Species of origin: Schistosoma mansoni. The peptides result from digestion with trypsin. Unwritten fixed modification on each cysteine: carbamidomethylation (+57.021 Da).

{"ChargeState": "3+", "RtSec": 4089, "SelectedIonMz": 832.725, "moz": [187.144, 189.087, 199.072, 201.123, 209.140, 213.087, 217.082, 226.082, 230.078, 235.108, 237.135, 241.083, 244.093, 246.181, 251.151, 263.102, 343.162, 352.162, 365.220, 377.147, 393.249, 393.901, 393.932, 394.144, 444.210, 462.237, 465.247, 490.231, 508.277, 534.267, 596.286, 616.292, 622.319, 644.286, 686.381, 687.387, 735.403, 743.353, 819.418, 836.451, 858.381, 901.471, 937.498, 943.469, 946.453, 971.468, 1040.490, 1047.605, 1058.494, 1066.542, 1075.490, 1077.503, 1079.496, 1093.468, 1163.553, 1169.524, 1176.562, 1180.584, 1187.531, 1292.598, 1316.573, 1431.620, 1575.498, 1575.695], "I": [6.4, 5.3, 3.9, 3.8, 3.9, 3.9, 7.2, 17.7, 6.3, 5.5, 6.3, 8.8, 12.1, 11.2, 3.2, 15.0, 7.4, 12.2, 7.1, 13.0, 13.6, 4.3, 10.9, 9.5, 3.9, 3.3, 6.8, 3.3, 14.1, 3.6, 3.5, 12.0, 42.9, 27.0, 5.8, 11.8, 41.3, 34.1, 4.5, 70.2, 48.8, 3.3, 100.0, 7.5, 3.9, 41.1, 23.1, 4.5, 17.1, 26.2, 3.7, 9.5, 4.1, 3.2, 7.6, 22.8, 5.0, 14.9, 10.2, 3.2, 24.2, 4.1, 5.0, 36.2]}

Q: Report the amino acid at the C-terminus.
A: Lysine, K.

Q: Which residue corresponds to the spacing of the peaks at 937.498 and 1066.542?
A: The observed gap, 129.044, agrees with the residue mass of glutamate (E), 129.043.

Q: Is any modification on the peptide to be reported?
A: Negative.

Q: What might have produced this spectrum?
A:
1. FDMIHVDLSEENETTLNDFVK (99%)

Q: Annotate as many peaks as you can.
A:
y2+ 246.181
y3+ 393.249
y4+ 508.277
y5+ 622.319
y6+ 735.403
y7+ 836.451
y8+ 937.498
y9+ 1066.542
y10+ 1180.584
b2+ 263.102
b3+ 394.144
b5+ 644.286
b6+ 743.353
b7+ 858.381
b8+ 971.468
b9+ 1058.494
b10+ 1187.531
b11+ 1316.573
y7-NH3+ 819.418
y10-NH3+ 1163.553
y11-NH3+ 1292.598
b9-H2O+ 1040.490
b10-H2O+ 1169.524
a2+ 235.108
a5+ 616.292
a8+ 943.469
internal-SE-CO 189.087
internal-SE-H2O 199.072
internal-LS 201.123
internal-HV-CO 209.140
internal-SE 217.082
internal-EN-H2O 226.082
internal-ND 230.078
internal-HV 237.135
internal-EN 244.093
internal-IH 251.151
internal-LND 343.162
internal-HVD 352.162
internal-NDF 377.147
internal-TLND 444.210
internal-IHVD 465.247
internal-LNDF 490.231

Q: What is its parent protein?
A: ACT domain-containing protein (G4VMG8), residues 37 to 57.

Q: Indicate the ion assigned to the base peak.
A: The peak at m/z 937.498 belongs to y8+, i.e. the last 8 residues (TTLNDFVK), charge 1+.

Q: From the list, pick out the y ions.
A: y2, y3, y4, y5, y6, y7, y8, y9 and y10.